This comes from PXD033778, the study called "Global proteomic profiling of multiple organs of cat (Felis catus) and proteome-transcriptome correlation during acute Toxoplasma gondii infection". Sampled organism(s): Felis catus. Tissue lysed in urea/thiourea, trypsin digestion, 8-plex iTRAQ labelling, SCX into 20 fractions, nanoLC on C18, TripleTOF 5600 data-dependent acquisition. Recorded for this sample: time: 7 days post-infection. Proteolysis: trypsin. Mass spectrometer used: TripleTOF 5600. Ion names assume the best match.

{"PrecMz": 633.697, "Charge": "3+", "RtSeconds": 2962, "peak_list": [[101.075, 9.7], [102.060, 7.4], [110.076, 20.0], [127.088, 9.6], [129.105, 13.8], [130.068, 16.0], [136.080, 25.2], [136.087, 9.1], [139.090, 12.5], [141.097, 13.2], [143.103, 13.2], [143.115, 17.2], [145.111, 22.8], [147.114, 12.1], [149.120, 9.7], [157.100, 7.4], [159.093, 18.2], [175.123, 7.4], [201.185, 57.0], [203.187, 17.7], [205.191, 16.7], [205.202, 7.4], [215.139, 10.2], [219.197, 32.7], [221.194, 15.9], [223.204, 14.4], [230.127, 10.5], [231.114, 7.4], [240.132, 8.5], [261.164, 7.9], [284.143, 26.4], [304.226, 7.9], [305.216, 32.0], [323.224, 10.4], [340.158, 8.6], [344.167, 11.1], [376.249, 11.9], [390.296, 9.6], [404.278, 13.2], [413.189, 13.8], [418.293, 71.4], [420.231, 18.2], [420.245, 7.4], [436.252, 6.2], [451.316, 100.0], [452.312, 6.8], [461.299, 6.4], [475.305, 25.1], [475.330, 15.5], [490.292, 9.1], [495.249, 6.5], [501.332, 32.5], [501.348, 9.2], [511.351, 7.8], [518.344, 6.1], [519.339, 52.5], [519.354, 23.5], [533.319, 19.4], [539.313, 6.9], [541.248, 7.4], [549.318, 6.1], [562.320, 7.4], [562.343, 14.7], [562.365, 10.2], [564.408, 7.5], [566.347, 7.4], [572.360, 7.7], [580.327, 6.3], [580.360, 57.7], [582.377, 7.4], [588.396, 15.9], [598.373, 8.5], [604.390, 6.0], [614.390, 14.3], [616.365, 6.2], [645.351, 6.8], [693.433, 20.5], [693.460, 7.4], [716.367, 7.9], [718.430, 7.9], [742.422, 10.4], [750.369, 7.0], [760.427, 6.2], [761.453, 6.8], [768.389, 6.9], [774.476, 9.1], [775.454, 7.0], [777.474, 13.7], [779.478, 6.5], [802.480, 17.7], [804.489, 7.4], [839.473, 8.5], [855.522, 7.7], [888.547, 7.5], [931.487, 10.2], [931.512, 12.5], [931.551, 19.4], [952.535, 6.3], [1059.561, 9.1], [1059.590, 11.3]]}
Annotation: 451.316 = y1 +K(+304.21), 580.360 = y2 +E, 693.433 = y3 +L, 549.318 = y6^2 +EQF, 418.293 = b1 +(+304.21)-L, 519.339 = b2 +T, 802.480 = b4 +PW, 931.512 = b5 +E, 1059.590 = b6 +Q, 562.343 = y2-18, 501.332 = b2-18, 598.373 = b3-18, 390.296 = a1, 588.396 = a3, 774.476 = a4, 159.093 = imm(W)
Rank 1: (+304.21)-LTPWEQFLEK(+304.21)
How sure: firm
Runners-up: -
Elemental formula: C76[13C]14H139N19[15N]2O23
Theoretical neutral mass: 1898.0763 Da
Matched intensity: 31%
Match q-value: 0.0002
Taxon: Felis catus
Observed mass: 1898.069 Da
Order taken from the database: P3-W4